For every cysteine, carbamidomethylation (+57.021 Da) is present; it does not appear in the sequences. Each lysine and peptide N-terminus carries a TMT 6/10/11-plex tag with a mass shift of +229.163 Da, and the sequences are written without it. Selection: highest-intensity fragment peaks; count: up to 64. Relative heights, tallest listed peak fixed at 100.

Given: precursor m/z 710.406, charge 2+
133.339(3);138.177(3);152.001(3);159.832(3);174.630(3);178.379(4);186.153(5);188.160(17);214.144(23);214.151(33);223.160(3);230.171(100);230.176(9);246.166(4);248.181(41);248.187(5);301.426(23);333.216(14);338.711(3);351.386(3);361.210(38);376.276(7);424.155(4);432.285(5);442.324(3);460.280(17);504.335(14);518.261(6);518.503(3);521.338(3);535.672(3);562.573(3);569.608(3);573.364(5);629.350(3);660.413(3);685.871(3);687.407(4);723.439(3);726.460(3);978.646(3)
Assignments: 230.171 (cleaved tag), 333.216 (a1), 361.210 (b1), 376.276 (y1), 432.285 (a2), 460.280 (b2), 504.335 (y2), 573.364 (b3), 687.407 (b4)
Rank 1: MVLNNDQK - almost certain
PTMs: only the fixed ones; Chemical formula: C55[13C]8H108N14[15N]2O18S; Monoisotopic mass: 1418.7957 Da; Share of listed intensity explained: 47%; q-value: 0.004; Organism: Mus musculus; Observed mass: 1418.797 Da; Residues whose order the peaks leave open: N5-D6

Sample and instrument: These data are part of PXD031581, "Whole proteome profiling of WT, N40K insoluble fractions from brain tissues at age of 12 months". The material is from Mus musculus. Experimental condition: run type: fraction series; material: hippocampus; time: 12 months of age; extract: RIPA-insoluble fraction (8 M urea, 2% SDS); tmt mix: wild type and N40K transgenic; fraction: 15. Protease: trypsin. Measured on Q Exactive HF (HCD).